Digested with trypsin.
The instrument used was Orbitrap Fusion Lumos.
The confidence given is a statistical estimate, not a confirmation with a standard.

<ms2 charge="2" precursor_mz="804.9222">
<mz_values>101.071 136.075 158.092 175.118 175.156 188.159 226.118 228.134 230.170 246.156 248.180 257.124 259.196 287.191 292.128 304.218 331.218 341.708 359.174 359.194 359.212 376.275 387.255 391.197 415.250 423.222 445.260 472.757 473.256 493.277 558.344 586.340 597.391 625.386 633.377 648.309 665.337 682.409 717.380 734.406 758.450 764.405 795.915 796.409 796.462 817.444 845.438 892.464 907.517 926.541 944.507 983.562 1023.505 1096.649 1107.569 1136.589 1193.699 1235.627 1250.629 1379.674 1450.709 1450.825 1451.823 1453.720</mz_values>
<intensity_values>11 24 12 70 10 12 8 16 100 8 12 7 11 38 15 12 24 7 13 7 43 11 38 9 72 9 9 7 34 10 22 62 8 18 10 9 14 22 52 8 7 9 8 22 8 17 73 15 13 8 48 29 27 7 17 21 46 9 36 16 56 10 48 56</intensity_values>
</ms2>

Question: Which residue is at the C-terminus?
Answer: Arginine, i.e. R.

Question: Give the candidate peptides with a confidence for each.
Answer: [TMT6plex]-ENLMQVYQQAR, probability 99%

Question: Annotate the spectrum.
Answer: 101.071 = immonium Q, 136.075 = immonium Y, 158.092 = y1-NH3+, 175.118 = y1+, 228.134 = int NL, 230.170 = cleaved tag, 246.156 = y2+, 257.124 = int QQ, 292.128 = int YQ, 331.218 = a1+, 359.174 = int NLM, 359.212 = b1+, 391.197 = int QVY, 445.260 = a2+, 473.256 = b2+, 558.344 = a3+, 586.340 = b3+, 648.309 = y5-NH3+, 665.337 = y5+, 717.380 = b4+, 764.405 = y6+, 795.915 = prec-H2O++, 796.409 = prec-NH3++, 817.444 = a5+, 845.438 = b5+, 892.464 = y7+, 944.507 = b6+, 1023.505 = y8+, 1107.569 = b7+, 1136.589 = y9+, 1235.627 = b8+, 1250.629 = y10+

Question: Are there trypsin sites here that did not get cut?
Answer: Count: 0.